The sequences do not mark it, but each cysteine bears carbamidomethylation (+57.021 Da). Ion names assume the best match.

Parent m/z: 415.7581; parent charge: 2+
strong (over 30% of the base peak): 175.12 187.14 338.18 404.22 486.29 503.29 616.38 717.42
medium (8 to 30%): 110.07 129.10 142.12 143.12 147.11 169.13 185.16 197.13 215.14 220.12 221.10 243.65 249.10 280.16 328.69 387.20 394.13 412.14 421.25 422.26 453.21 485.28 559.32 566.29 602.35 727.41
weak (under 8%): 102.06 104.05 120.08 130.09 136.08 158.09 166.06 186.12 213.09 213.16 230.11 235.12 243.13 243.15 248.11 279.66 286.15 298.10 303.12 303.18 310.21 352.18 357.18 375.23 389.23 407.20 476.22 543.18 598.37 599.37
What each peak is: 158.09 -> y1-NH3; 175.12 -> y1; 185.16 -> internal-IV-CO; 187.14 -> a2; 197.13 -> b2-H2O; 213.16 -> internal-IV; 215.14 -> b2; 230.11 -> internal-TQ; 243.15 -> y4-H2O^2+; 286.15 -> y2-NH3; 303.18 -> y2; 310.21 -> b3-H2O; 387.20 -> y3-NH3; 404.22 -> y3; 485.28 -> y4-H2O; 503.29 -> y4; 598.37 -> y5-H2O; 616.38 -> y5; 717.42 -> y6
Likeliest peptide: ITIVTQR
Probability correct: 99%
Other contenders: none
PTMs: none | Chemical formula: C36H67N11O11 | Theoretical neutral mass: 829.5022 Da | Precursor mass error: -0.6 ppm | Cleavages seen: 6 of 6 | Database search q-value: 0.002 | Taxon: Homo sapiens

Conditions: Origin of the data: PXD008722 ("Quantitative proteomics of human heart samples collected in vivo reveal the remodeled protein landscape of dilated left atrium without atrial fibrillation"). The sample was taken from Homo sapiens. Conditions of this sample: material: right atrium biopsy; clinical group: mitral valve regurgitation; fraction: 4. The protease here was trypsin. Mass spectrometer: Q Exactive. Fragmentation method: HCD.